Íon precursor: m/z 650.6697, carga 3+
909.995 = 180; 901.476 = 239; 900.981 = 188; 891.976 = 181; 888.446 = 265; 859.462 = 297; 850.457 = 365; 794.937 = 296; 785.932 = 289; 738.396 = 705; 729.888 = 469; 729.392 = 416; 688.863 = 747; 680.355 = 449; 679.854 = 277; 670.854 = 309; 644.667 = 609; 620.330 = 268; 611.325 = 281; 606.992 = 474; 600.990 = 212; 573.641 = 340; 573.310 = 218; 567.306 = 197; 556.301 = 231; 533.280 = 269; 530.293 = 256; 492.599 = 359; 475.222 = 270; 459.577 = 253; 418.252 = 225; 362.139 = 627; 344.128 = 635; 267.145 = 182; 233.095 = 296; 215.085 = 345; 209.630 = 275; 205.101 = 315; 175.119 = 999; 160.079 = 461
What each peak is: 175.119: y1+ +R, 418.252: y3+ +SR, 209.630: y3++, 533.280: y4+ +D, 267.145: y4++, 556.301: y9++, 620.330: y10++ +Q, 688.863: y11++ +H, 738.396: y12++ +V, 794.937: y13++ +I, 530.293: y13+++, 859.462: y14++ +E, 573.310: y14+++, 606.992: y15+++ +T, 233.095: b2+ +MT, 362.139: b3+ +E, 475.222: b4+ +I, 888.446: b15++, 611.325: y10-H2O++, 679.854: y11-H2O++, 680.355: y11-NH3++, 729.392: y12-H2O++, 729.888: y12-NH3++, 785.932: y13-H2O++, 850.457: y14-H2O++, 900.981: y15-H2O++, 901.476: y15-NH3++, 215.085: b2-H2O+, 344.128: b3-H2O+, 205.101: a2+, 644.667: p-H2O+++, 573.641: y14+++ isotope
Putative IDs:
- MTEIVHQRPPIDDSRR, probability 0.99
Precursor error: -1.5 ppm
Intensity explained: 85%
Cleavages seen: 10 of 15
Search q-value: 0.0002
Neutral mass: 1948.987 Da

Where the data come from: Species sampled: Arabidopsis thaliana. Conditions of this sample: genotype: DCS3 overexpression (HA tag); treatment: immunoprecipitation bait DCS3 (HA tag). Cleaved with trypsin. Peptides were fragmented with HCD and the spectra were recorded on Orbitrap Fusion.